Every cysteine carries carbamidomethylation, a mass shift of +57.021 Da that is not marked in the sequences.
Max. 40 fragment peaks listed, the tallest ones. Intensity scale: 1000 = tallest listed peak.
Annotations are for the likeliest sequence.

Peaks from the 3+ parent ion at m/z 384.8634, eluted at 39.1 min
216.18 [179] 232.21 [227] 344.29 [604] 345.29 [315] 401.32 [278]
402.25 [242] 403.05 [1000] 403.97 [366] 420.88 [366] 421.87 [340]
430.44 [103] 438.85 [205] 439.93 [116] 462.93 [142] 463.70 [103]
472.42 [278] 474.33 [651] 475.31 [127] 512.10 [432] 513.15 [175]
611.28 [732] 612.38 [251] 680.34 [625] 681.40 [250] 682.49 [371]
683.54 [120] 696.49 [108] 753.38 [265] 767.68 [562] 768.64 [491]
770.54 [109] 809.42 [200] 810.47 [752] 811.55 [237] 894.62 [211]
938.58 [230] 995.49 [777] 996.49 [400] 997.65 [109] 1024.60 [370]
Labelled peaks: z2 +GR = 216.18, z3 +Q = 344.29, z4 +G = 401.32, z5 +A = 472.42, z7 +HA = 680.34, z8 +E = 809.42, z10^2 +DV = 512.10, c4 = 474.33, c5 +H = 611.28, c6 +A = 682.49, c7 +A = 753.38, c8 +G = 810.47, c9 +Q = 938.58, c10 +G = 995.49
Rank 1: IDVEHAAGQGR
Estimated confidence: 99%
PTMs: none | Chemical formula: C47H77N17O17 | Theoretical neutral mass: 1151.5683 Da | Precursor error: +0.0 ppm | Precursor neutral mass: 1151.568 Da

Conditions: The digest was prepared with trypsin. Note that the data were acquired on LTQ Orbitrap Velos with ETD fragmentation. Fragment m/z values are accurate only to about 0.5.